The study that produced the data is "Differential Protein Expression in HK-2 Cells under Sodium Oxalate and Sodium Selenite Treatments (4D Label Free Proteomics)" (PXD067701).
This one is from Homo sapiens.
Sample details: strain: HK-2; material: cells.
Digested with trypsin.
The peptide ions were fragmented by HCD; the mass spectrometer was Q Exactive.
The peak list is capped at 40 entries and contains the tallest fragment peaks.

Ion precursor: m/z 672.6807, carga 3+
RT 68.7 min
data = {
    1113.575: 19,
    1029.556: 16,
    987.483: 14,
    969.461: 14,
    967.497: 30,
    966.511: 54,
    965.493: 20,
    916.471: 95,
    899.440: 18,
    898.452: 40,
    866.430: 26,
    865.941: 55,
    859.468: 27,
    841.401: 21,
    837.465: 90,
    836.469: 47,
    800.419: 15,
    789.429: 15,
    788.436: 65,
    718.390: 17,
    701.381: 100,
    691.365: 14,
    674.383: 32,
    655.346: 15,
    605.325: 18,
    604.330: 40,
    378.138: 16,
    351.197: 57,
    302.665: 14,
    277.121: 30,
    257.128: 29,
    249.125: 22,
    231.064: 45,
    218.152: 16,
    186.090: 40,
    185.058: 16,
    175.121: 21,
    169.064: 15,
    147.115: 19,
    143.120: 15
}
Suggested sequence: GQAATMEGIGAIGGTPPAFNR
Assignment confidence: strong, 90%
Not ruled out: none found
Formula: C86H138N26O28S
Calculated mass: 2014.9895 Da
Precursor mass error: +15.3 ppm
Intensity explained: 42%
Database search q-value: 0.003
Peptide ends: one end was not made by the enzyme
Order taken from the database: G1-Q2, A4-A11, G13-T15, P17-N20
Interpreted peaks:
* 169.06 = b_2-NH3
* 175.12 = y_1
* 186.09 = b_2
* 257.13 = b_3
* 302.67 = y_5²⁺
* 351.20 = y_6²⁺
* 604.33 = y_5
* 701.38 = y_6
* 841.40 = b_9-H2O
* 898.45 = y_9-H2O
* 899.44 = y_9-NH3
* 916.47 = y_9
* 969.46 = b_11-H2O
* 987.48 = b_11
* 1029.56 = y_10